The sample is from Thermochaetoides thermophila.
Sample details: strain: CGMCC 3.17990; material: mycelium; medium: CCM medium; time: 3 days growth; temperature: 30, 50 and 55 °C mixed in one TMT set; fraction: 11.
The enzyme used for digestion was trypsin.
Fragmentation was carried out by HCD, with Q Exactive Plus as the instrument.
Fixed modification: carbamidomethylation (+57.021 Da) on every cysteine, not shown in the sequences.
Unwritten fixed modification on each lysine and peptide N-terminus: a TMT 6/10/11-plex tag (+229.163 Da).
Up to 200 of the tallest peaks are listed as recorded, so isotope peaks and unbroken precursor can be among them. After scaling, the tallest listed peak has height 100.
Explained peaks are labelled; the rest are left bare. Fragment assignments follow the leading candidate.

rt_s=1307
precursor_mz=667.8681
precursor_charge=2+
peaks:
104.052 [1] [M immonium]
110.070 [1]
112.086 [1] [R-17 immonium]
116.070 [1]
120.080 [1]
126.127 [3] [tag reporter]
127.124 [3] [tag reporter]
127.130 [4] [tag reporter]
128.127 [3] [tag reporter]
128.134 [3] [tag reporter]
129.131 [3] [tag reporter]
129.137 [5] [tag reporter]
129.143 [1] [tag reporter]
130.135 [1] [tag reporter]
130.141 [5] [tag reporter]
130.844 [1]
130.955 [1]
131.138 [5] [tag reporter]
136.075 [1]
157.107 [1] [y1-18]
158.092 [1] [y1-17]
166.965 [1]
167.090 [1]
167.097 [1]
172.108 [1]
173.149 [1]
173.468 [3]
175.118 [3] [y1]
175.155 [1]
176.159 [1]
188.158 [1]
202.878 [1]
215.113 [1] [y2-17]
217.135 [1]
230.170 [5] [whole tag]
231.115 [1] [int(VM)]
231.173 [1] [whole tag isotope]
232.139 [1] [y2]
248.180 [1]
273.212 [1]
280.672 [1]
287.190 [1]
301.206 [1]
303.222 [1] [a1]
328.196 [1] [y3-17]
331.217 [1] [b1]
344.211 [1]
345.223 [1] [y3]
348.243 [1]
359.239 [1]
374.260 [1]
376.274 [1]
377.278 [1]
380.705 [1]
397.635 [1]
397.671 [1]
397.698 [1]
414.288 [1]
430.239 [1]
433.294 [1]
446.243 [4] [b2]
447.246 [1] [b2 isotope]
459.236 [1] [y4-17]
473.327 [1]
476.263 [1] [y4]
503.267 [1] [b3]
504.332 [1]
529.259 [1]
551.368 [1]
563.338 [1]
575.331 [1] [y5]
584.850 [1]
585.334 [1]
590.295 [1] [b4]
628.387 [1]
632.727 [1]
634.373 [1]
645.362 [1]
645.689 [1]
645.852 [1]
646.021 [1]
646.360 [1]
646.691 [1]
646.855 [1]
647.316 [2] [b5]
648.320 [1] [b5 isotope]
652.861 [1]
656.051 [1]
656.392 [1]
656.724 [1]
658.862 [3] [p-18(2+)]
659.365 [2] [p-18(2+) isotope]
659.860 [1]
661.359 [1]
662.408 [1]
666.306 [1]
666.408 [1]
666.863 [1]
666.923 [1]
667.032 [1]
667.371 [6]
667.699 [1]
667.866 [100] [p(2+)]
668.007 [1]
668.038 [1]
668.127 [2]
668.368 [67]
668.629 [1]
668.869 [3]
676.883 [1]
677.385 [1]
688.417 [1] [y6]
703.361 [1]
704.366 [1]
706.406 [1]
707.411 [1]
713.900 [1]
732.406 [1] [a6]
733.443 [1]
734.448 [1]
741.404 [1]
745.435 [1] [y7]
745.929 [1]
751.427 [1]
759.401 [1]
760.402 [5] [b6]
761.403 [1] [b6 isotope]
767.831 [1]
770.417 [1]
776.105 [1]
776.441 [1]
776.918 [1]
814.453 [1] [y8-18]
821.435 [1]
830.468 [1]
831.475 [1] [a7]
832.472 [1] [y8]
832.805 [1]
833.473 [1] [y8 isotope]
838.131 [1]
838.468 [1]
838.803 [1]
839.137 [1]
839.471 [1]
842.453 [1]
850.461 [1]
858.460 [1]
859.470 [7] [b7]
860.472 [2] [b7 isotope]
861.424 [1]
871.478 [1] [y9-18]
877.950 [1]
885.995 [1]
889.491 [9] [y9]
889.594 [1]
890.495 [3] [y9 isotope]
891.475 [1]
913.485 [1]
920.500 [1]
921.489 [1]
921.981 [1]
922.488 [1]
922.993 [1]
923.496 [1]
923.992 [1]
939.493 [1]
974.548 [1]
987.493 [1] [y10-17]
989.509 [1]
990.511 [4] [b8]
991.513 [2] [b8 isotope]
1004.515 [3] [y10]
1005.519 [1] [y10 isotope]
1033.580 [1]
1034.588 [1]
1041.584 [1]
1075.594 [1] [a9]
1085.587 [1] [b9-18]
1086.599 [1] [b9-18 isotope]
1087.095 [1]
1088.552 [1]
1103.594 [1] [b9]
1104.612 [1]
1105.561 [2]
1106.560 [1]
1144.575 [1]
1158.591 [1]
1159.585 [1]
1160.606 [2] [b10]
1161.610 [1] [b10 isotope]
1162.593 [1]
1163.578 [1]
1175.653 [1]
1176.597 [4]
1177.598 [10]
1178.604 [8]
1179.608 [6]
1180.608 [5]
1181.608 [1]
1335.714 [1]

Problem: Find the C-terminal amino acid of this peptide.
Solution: It is arginine (R).

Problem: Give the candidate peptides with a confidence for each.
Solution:
  TDGSGLVMLGR | secure
Probably mixed in: AIVDMAAGK, 2+, precursor 667.40. Ions: y1 376.274, b2 414.288, y2 433.294, y3 504.332, b4 628.387, y5 706.406, y6 821.435, y7 920.500